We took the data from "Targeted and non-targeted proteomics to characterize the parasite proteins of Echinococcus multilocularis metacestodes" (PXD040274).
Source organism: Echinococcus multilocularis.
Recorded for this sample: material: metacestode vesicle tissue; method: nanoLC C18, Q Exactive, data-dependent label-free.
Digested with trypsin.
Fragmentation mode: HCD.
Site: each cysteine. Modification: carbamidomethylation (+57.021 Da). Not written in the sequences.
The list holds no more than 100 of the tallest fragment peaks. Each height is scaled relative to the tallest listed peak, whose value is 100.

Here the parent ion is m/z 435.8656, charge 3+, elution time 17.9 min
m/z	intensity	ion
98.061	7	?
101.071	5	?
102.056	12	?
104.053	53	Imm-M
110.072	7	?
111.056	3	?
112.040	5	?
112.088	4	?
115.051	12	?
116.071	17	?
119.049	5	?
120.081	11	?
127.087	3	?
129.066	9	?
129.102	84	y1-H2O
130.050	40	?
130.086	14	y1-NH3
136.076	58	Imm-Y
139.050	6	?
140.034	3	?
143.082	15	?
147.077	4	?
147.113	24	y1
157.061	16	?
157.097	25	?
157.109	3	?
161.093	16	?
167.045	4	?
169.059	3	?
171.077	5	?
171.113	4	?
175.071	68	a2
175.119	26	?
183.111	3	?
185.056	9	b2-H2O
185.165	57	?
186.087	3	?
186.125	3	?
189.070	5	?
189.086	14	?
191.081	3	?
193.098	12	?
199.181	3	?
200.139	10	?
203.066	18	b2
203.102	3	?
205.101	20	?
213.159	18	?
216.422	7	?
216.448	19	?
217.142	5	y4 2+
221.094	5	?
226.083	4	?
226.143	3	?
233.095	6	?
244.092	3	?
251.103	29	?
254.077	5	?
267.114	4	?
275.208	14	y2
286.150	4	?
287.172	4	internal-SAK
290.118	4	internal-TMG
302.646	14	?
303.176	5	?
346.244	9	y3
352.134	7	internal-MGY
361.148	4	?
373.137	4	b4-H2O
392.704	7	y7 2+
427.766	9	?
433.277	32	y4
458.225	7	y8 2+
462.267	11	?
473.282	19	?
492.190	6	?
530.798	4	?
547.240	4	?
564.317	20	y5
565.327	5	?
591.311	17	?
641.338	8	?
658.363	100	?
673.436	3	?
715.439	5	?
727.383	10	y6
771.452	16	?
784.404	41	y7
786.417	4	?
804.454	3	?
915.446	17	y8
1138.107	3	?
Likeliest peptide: DSSTMGYMSAKK 0.99
Formula: C53H88N14O20S2
Theoretical neutral mass: 1304.5741 Da
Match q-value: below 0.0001
Protein: Heat shock protein 90 (EmuJ_000008700, A0A087VWA8)
Residues: 101-112
Measured neutral mass: 1304.575 Da
Order not fixed by the main ion series: D1-S2, S3-T4